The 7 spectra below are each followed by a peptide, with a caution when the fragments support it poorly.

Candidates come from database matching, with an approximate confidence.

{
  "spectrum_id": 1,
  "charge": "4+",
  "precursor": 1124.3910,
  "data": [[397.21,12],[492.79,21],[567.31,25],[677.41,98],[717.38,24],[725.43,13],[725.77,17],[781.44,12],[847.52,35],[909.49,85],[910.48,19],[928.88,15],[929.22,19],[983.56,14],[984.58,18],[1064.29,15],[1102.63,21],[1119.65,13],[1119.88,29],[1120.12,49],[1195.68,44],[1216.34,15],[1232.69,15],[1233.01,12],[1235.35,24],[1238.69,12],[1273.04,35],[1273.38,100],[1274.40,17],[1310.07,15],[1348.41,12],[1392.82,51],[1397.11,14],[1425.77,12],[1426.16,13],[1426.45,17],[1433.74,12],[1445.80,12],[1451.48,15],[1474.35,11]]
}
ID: [+304.2054]-FDTLQPALDAGLYPTVVVDRPVIQQILLEHGIPEK[+304.2054] via the M+1 peak 90%
Modified residues: an iTRAQ 8-plex tag on the N-terminus and an iTRAQ 8-plex tag on K35; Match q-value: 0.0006
Assigned peaks:
677.41 y3
847.52 y5
984.58 y6
492.79 y6++
725.43 y16+++
1392.82 y22++
928.88 y22+++
1474.35 y23++
1195.68 y30+++
567.31 b2
781.44 b4
909.49 b5
1433.74 b11
1238.69 b20++
1216.34 b30+++
1235.35 b31+++
1273.04 b32+++
1348.41 b34+++
1119.65 precursor-H2O++++
1119.88 precursor-NH3++++
397.21 PALD internal
1120.12 precursor-NH3++++ M+1
1273.38 b32+++ M+1

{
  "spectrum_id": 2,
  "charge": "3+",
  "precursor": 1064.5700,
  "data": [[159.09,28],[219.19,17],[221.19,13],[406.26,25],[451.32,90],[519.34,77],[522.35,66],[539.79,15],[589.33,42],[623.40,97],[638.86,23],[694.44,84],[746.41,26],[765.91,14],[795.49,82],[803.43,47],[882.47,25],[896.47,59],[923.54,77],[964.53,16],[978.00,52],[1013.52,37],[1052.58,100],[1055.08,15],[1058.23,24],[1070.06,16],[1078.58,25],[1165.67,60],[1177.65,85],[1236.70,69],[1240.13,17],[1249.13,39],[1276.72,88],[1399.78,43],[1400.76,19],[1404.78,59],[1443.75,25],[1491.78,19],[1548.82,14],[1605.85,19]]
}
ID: [+304.2054]-TLPSNFNVVQSGGWYALEQTATAK[+304.2054] via the M+1 peak 99%
Modified residues: an iTRAQ 8-plex tag on the N-terminus and an iTRAQ 8-plex tag on K24; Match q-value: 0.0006
Assigned peaks:
451.32 y1
522.35 y2
623.40 y3
694.44 y4
795.49 y5
923.54 y6
1052.58 y7
1165.67 y8
1236.70 y9
1399.78 y10
406.26 b1
519.34 b2
964.53 b6
1078.58 b7
1177.65 b8
1276.72 b9
1404.78 b10
1491.78 b11
1548.82 b12
1605.85 b13
1058.23 precursor-H2O+++
159.09 Imm-W

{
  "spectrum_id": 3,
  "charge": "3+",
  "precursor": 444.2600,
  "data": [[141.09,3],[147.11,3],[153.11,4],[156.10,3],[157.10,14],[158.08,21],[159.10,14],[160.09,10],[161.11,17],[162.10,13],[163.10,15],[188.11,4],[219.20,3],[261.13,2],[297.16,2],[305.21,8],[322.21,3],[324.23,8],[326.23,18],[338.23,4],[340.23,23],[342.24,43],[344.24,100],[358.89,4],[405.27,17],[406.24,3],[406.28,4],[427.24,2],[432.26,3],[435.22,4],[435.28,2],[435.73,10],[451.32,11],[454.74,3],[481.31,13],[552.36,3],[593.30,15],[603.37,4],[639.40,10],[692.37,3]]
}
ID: HLVNEVSTK[+304.2054] 55%
Assigned peaks:
451.32 y1
552.36 y2
639.40 y3
593.30 b5
297.16 b5++
692.37 b6
305.21 cleaved tag

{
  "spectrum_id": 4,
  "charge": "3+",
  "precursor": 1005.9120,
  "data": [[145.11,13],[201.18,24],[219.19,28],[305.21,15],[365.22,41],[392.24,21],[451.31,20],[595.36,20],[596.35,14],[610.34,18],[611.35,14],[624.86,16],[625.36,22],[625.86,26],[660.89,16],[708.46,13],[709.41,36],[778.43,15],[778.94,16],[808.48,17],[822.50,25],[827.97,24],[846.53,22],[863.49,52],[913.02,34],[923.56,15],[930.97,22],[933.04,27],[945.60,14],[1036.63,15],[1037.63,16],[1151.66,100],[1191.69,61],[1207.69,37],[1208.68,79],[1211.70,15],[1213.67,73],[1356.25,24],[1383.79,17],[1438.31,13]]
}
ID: [+304.2054]-SFAVLTLDPALTVAVPEGTVISGK[+304.2054] + a sodium ion in place of a proton (+21.982 Da) (site open) 40%
Assigned peaks:
595.36 y3
708.46 y4
1213.67 y9
1383.79 y11
933.04 y16++
392.24 b1
610.34 b3
709.41 b4
822.50 b5
923.56 b6
1036.63 b7
1151.66 b8
305.21 cleaved tag
1037.63 b7 M+1

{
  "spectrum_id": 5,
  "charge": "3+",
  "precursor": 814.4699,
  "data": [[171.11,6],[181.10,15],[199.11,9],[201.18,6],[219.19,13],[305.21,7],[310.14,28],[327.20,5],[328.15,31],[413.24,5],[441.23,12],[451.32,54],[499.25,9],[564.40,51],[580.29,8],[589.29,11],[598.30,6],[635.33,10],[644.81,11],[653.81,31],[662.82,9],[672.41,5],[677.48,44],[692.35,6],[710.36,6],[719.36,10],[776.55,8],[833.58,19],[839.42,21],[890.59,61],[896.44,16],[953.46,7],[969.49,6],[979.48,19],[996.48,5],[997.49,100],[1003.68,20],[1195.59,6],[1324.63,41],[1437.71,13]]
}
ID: [+304.2054]-SQDGFGTPTEILGGVLLK[+304.2054] via the M+1 peak 99%
Modified residues: an iTRAQ 8-plex tag on the N-terminus and an iTRAQ 8-plex tag on K18; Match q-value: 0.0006
Assigned peaks:
451.32 y1
564.40 y2
677.48 y3
776.55 y4
833.58 y5
890.59 y6
1003.68 y7
635.33 b3
692.35 b4
839.42 b5
896.44 b6
997.49 b7
1195.59 b9
1324.63 b10
1437.71 b11
979.48 b7-H2O
969.49 a7
171.11 LG internal
181.10 TP-H2O internal
199.11 TP internal
310.14 PTE-H2O internal
327.20 LGGV internal
328.15 PTE internal
413.24 EILG internal
441.23 PTEI internal
305.21 cleaved tag

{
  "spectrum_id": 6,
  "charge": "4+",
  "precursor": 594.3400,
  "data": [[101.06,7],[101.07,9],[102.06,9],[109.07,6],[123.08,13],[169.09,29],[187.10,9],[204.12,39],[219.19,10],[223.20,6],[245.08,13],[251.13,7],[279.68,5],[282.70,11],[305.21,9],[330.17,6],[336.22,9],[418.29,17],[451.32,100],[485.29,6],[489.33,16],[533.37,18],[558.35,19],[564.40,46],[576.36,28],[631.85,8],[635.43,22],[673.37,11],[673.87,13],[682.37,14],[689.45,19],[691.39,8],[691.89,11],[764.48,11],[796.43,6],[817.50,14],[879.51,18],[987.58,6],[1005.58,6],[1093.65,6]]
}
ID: [+304.2054]-LASLQTSFQTLDEALK[+304.2054] via the M+1 peak 95%; alternatively [+304.2054]-LASLQTSFQ[+0.9840]TLDEALK[+304.2054] 5%
Modified residues: an iTRAQ 8-plex tag on the N-terminus and an iTRAQ 8-plex tag on K16; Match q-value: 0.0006
Assigned peaks under the best match:
451.32 y1
564.40 y2
282.70 y2++
635.43 y3
764.48 y4
879.51 y5
418.29 b1
489.33 b2
576.36 b3
689.45 b4
817.50 b5
1005.58 b7
558.35 b3-H2O
987.58 b7-H2O
245.08 DE internal
101.07 Imm-Q
102.06 Imm-E
305.21 cleaved tag

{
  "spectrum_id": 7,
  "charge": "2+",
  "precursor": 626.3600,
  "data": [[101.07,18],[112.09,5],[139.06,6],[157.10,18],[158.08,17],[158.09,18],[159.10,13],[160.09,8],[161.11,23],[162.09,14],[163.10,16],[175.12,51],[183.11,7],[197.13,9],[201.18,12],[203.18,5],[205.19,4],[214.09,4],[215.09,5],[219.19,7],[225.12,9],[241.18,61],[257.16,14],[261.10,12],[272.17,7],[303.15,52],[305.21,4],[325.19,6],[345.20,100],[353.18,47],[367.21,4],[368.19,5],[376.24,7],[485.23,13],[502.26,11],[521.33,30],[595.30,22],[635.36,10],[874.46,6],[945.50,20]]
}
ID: [+304.2054]-ASTAIPTER via the M+2 peak 98%
Modified residues: an iTRAQ 8-plex tag on the N-terminus; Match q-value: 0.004
Assigned peaks:
175.12 y1
502.26 y4
874.46 y8
376.24 b1
635.36 b4
158.09 y1-NH3
485.23 y4-NH3
112.09 Imm-R-NH3
305.21 cleaved tag

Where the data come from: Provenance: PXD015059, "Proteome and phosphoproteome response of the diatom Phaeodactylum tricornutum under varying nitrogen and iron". Sample organism: Phaeodactylum tricornutum. The diatom Phaeodactylum tricornutum was grown under varying iron levels over a diel cycle, or under short-term nitrogen changes with different nitrogen sources. The proteome and phosphoproteome were profiled with iTRAQ labelling to find phosphorylation changes tied to nutrient status. The peptides come from proteins digested with trypsin. The data come from LTQ Orbitrap Velos.